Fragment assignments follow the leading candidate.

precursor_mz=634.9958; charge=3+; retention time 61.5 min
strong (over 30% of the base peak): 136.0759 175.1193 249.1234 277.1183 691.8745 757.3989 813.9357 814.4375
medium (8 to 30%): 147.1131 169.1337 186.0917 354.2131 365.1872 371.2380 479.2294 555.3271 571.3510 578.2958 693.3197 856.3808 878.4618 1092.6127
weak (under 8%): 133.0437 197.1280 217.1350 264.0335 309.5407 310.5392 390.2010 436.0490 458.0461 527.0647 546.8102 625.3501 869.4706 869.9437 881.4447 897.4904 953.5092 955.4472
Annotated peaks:
169.1337,PV-CO internal
175.1193,y_1
197.1280,PV internal
249.1234,a_2
277.1183,b_2
354.2131,y_3-NH3
371.2380,y_3
390.2010,b_3
546.8102,y_10-NH3 2+
555.3271,y_10 2+
571.3510,y_5
625.3501,y_12-H2O 2+
691.8745,y_13 2+
757.3989,y_14 2+
813.9357,y_15 2+
814.4375,y_15 2+ isotope
869.9437,y_16-NH3 2+
878.4618,y_16 2+
1092.6127,y_10-NH3
Likeliest peptide: FELMDGTPVRGESIPVR - 0.99
Mods: none | Molecular formula: C83H135N23O26S | Calculated monoisotopic mass: 1901.9669 Da | Mass error: -0.7 ppm | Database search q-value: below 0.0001

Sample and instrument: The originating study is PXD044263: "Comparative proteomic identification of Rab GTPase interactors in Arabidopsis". Source organism: Arabidopsis thaliana. Digested with trypsin. Instrument = Q Exactive.